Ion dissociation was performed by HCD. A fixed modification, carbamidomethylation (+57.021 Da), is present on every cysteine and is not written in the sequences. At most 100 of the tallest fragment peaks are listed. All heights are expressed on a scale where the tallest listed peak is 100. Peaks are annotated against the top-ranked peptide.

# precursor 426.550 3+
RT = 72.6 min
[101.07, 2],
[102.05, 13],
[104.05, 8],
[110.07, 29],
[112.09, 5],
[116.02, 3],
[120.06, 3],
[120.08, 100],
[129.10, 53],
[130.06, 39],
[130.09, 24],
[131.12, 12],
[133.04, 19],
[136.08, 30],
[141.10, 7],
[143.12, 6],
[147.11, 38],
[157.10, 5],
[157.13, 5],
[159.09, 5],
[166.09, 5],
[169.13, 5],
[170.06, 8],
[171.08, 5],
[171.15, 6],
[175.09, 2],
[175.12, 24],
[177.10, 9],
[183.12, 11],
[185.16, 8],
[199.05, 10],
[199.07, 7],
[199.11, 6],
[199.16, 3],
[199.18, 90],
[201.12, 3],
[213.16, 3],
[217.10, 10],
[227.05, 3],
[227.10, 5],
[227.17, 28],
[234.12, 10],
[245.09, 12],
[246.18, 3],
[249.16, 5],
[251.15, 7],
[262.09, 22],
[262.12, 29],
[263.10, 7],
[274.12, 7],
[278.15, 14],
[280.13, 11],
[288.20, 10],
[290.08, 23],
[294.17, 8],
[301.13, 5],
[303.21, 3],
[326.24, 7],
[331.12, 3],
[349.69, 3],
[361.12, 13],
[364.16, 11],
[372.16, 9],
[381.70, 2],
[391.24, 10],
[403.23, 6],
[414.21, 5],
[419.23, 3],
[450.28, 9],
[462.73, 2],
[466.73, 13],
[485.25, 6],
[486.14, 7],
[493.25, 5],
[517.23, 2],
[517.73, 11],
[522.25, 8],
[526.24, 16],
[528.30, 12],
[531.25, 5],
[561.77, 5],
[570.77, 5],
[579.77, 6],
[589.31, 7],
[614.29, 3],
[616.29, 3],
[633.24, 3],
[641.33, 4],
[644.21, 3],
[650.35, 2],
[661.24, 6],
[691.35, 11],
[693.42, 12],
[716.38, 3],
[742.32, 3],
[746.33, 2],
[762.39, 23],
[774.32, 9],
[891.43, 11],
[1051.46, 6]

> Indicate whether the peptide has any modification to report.
Modifications to report: none.

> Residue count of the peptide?
Number of residues: 10.

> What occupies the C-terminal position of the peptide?
Lysine, i.e. K.

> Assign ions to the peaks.
- y1, 147.11
- y2, 278.15
- y3, 391.24
- y4, 528.30
- y5, 691.35
- y6, 762.39
- y6^2, 381.70
- y7, 891.43
- y8, 1051.46
- y8^2, 526.24
- b2, 227.17
- y1-H2O, 129.10
- y1-NH3, 130.09
- y8-H2O^2, 517.23
- y8-NH3^2, 517.73
- a2, 199.18
- internal CEA, 361.12
- internal AYH, 372.16
- internal YHL, 414.21
- internal AYHL, 485.25
- immonium E, 102.05
- immonium M, 104.05
- immonium H, 110.07
- immonium C(cam), 133.04
- immonium Y, 136.08

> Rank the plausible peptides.
LICEAYHLMK (confidence 99%)

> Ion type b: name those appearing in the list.
b2.

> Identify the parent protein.
6-phosphogluconate dehydrogenase, decarboxylating (PGD, P52209), residues 197 to 206.

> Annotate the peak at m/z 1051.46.
The annotation at m/z 1051.46 is y8, which stands for the last 8 residues (CEAYHLMK), charge 1+.

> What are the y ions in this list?
y1, y2, y3, y4, y5, y6, y7 and y8.